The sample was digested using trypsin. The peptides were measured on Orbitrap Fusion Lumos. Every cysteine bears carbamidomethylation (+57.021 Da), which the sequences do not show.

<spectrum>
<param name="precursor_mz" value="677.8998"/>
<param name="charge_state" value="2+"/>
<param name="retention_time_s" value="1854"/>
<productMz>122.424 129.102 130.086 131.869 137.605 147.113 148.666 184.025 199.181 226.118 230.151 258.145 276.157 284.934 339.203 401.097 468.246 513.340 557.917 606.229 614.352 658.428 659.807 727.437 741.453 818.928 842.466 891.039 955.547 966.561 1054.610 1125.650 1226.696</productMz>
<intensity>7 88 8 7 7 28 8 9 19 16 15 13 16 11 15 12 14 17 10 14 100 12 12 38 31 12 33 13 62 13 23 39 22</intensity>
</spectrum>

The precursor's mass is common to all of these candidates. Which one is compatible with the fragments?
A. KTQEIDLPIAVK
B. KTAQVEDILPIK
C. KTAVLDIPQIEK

Option C.

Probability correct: 0.99
Labelled peaks: 129.102 y1-H2O, 130.086 y1-NH3, 147.113 y1, 226.118 int. PQ, 230.151 b2, 258.145 y2-H2O, 276.157 y2, 339.203 int. IPQ, 468.246 int. PQIE, 513.340 b5, 614.352 y5, 727.437 y6, 741.453 b7, 842.466 y7, 955.547 y8, 966.561 b9, 1054.610 y9, 1125.650 y10, 1226.696 y11